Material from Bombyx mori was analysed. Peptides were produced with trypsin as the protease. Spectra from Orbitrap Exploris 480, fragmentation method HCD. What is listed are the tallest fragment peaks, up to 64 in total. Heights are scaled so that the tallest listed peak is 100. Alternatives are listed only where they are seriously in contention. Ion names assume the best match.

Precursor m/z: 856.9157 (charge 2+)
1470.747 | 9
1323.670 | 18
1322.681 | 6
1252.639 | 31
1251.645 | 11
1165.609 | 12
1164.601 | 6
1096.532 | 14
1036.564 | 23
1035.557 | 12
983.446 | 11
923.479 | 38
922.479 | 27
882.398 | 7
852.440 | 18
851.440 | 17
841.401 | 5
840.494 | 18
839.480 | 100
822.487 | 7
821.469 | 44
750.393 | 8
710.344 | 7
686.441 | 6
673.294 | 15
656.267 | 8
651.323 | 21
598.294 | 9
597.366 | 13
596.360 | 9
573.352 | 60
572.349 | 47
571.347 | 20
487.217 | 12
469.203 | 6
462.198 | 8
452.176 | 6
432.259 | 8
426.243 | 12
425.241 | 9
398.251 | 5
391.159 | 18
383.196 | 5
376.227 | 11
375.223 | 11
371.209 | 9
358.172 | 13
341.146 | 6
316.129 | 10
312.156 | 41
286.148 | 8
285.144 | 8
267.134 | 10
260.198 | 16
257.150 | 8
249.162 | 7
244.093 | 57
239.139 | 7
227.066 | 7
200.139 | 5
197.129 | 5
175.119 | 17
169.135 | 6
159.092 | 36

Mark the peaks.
{"y1 +R": 175.119, "y5": 651.323, "y6 +V": 750.393, "y7 +T": 851.440, "y8 +A": 922.479, "y9 +I": 1035.557, "y10 +E": 1164.601, "y11 +S": 1251.645, "y12 +A": 1322.681, "b2 +DQ": 244.093, "b3 +F": 391.159, "b4 +A": 462.198, "b2-NH3": 227.066, "y7 iso1": 852.440}

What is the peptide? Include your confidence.
DQFASEIATVGQQYR
Confidence in the match: 99%